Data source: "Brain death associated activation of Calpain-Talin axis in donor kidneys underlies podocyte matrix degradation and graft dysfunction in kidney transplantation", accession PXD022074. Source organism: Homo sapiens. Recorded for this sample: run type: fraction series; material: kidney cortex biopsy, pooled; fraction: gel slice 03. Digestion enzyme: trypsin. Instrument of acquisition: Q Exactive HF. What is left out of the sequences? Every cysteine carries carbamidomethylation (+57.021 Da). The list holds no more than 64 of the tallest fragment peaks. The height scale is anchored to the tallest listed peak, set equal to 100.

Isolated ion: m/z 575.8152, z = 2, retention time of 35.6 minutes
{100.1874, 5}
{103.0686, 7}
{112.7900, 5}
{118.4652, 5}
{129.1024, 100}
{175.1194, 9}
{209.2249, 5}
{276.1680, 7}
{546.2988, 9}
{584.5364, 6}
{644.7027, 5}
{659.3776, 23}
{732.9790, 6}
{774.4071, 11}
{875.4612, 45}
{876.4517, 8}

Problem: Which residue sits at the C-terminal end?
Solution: Arginine (R)

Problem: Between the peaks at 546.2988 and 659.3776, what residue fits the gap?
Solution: The spacing of 113.0788 matches leucine or isoleucine (L/I), whose residue mass is 113.0841.

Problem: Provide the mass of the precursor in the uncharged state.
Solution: Evaluating 2 × (m/z − 1.00728) gives 1149.616 Da.

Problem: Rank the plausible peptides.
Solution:
- FKTDLSINGR: very strong

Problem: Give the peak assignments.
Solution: 175.12: y1, 276.17: b2, 546.30: y5, 659.38: y6, 774.41: y7, 875.46: y8